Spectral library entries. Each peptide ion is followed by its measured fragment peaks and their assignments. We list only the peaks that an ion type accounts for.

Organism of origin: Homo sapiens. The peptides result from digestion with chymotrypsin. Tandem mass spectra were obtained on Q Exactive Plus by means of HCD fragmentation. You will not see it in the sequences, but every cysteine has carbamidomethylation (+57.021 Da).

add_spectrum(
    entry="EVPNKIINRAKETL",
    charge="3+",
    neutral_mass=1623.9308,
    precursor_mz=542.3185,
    peaks=[(1057.639, 113, "y9"), (944.553, 188, "y8"), (831.468, 73, "y7"), (698.919, 853, "y12++"), (690.408, 160, "y12-NH3++"), (689.915, 85, "y12-H2O++"), (650.390, 214, "y11++"), (641.875, 43, "y11-NH3++"), (593.370, 173, "y10++"), (536.648, 248, "parent-H2O+++ iso1"), (536.315, 215, "parent-H2O+++"), (529.323, 98, "y9++"), (499.303, 38, "y13+++"), (472.780, 43, "y8++"), (466.280, 967, "y12+++"), (453.282, 86, "internal PNKI"), (433.928, 32, "y11+++"), (340.198, 94, "internal PNK"), (233.149, 90, "y2"), (229.118, 124, "b2"), (215.139, 38, "y2-H2O"), (211.108, 117, "b2-H2O"), (201.123, 1000, "a2"), (132.102, 118, "y1"), (102.056, 73, "a1")]
)
Chance of being right: 0.99

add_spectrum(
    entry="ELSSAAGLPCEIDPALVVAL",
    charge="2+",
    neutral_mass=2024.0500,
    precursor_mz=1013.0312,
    peaks=[(1624.788, 42, "b16"), (1511.701, 166, "b15"), (1343.612, 174, "b13"), (1296.682, 72, "y12"), (1228.585, 97, "b12"), (1115.501, 47, "b11"), (729.376, 611, "b8"), (711.365, 428, "b8-H2O"), (701.381, 129, "a8"), (682.448, 66, "y7"), (616.288, 199, "b7"), (615.242, 1000, "internal PCEID"), (598.284, 336, "b7-H2O"), (588.298, 38, "a7"), (559.271, 139, "b6"), (551.354, 68, "internal PALVVA"), (541.260, 135, "b6-H2O"), (500.215, 309, "internal LPCE"), (488.235, 110, "b5"), (480.317, 113, "internal PALVV"), (470.224, 150, "b5-H2O"), (401.276, 41, "y4"), (399.185, 49, "b4-H2O"), (397.207, 171, "internal IDPA"), (387.133, 218, "internal PCE"), (381.250, 210, "internal PALV"), (330.165, 50, "b3"), (317.145, 44, "internal SSAA"), (312.227, 43, "internal LVV"), (312.154, 69, "b3-H2O"), (302.206, 124, "y3"), (284.123, 238, "internal DPA"), (282.180, 319, "internal PAL"), (270.180, 82, "internal VVA"), (243.133, 96, "b2"), (215.139, 62, "a2"), (203.138, 277, "y2"), (132.102, 89, "y1")]
)
Chance of being right: 0.99

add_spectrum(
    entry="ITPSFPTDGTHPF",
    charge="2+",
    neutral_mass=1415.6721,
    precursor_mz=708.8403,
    peaks=[(1202.546, 229, "y11"), (1105.490, 182, "y10"), (1087.474, 37, "y10-H2O"), (1018.461, 195, "y9"), (871.392, 1000, "y8"), (853.377, 85, "y8-H2O"), (774.335, 110, "y7"), (652.303, 40, "y12++"), (645.284, 53, "internal PSFPTD"), (609.261, 275, "internal PTDGTH"), (601.776, 393, "y11++"), (558.265, 189, "y5"), (509.733, 209, "y9++"), (436.199, 164, "y8++"), (429.213, 27, "internal PSFP"), (400.198, 89, "y3"), (382.186, 38, "y3-H2O"), (381.210, 31, "b4-H2O"), (332.159, 195, "internal PSF"), (314.149, 444, "internal PSF-H2O"), (296.134, 54, "internal GTH"), (263.138, 698, "y2"), (245.128, 95, "y2-H2O"), (215.139, 228, "b2"), (199.107, 36, "internal TP"), (197.128, 45, "b2-H2O"), (187.144, 379, "a2"), (185.092, 388, "internal PS"), (171.112, 36, "internal TP-CO"), (167.081, 297, "internal PS-H2O"), (166.086, 123, "y1"), (159.077, 33, "internal GT"), (157.097, 153, "internal PS-CO"), (120.081, 654, "F immonium"), (110.071, 134, "H immonium")]
)
Chance of being right: 0.99

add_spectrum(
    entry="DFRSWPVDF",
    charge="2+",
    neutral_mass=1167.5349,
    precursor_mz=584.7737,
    peaks=[(1003.460, 477, "b8"), (906.443, 27, "y7"), (888.433, 704, "b7"), (860.438, 808, "a7"), (789.364, 80, "b6"), (692.313, 1000, "b5"), (674.302, 67, "b5-H2O"), (664.318, 325, "a5"), (577.287, 122, "internal FRSW"), (506.233, 180, "b4"), (489.208, 31, "b4-NH3"), (477.233, 144, "y4"), (459.220, 12, "y4-H2O"), (444.720, 14, "b7++"), (430.219, 28, "internal RSW"), (419.203, 107, "b3"), (402.178, 21, "b3-NH3"), (395.186, 282, "b6++"), (391.208, 32, "a3"), (386.180, 46, "b6-H2O++"), (380.180, 22, "y3"), (346.660, 95, "b5++"), (337.655, 11, "b5-H2O++"), (312.154, 433, "internal PVD"), (281.112, 789, "y2"), (274.119, 14, "internal SW"), (263.102, 226, "b2"), (245.091, 56, "b2-H2O"), (235.107, 452, "a2"), (215.103, 21, "internal VD"), (197.128, 213, "internal PV"), (169.133, 311, "internal PV-CO"), (166.086, 937, "y1"), (159.091, 64, "W immonium"), (120.081, 776, "F immonium")]
)
Chance of being right: 0.99

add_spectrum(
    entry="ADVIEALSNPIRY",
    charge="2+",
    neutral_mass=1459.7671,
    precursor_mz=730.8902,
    peaks=[(1274.704, 23, "y11"), (1175.639, 255, "y10"), (1062.555, 1000, "y9"), (1044.542, 68, "y9-H2O"), (933.513, 747, "y8"), (862.476, 555, "y7"), (845.447, 22, "y7-NH3"), (799.418, 20, "b8"), (749.392, 823, "y6"), (712.392, 46, "b7"), (662.361, 331, "y5"), (645.338, 41, "y5-NH3"), (599.303, 201, "b6"), (581.292, 33, "b6-H2O"), (571.308, 54, "a6"), (548.318, 534, "y4"), (531.291, 68, "y4-NH3"), (528.265, 143, "b5"), (510.256, 30, "b5-H2O"), (481.289, 31, "internal NPIR"), (457.228, 37, "internal DVIE"), (451.266, 22, "y3"), (413.238, 47, "internal VIEA"), (399.223, 166, "b4"), (371.230, 92, "a4"), (367.245, 49, "internal PIR"), (342.201, 46, "internal VIE"), (338.181, 176, "y2"), (328.186, 39, "internal DVI"), (321.154, 25, "y2-NH3"), (314.170, 154, "internal IEA"), (286.139, 930, "b3"), (258.144, 133, "a3"), (243.133, 163, "internal IE"), (215.138, 63, "internal IE-CO"), (215.103, 40, "internal DV"), (213.160, 88, "internal VI"), (201.123, 24, "internal LS"), (187.107, 23, "internal DV-CO"), (187.071, 123, "b2"), (185.165, 127, "internal VI-CO"), (159.076, 29, "a2"), (136.075, 28, "Y immonium"), (102.055, 23, "E immonium")]
)
Chance of being right: 0.99

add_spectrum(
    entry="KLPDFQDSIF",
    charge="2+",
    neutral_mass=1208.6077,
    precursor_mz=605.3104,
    peaks=[(1044.530, 138, "b9"), (1027.504, 41, "b9-NH3"), (1026.525, 60, "b9-H2O"), (1016.533, 92, "a9"), (931.449, 275, "b8"), (913.439, 255, "b8-H2O"), (903.451, 58, "a8"), (844.413, 109, "b7"), (729.392, 46, "b6"), (712.361, 33, "b6-NH3"), (690.273, 124, "internal PDFQDS"), (603.240, 226, "internal PDFQD"), (601.328, 41, "b5"), (488.213, 136, "internal PDFQ"), (466.229, 39, "b8++"), (457.227, 37, "b8-H2O++"), (454.264, 55, "b4"), (391.160, 39, "internal DFQ"), (360.154, 65, "internal PDF"), (279.170, 139, "y2"), (242.186, 119, "b2"), (225.159, 66, "b2-NH3"), (224.175, 30, "b2-H2O"), (166.086, 1000, "y1"), (120.081, 957, "F immonium"), (101.071, 64, "Q immonium")]
)
Chance of being right: 0.99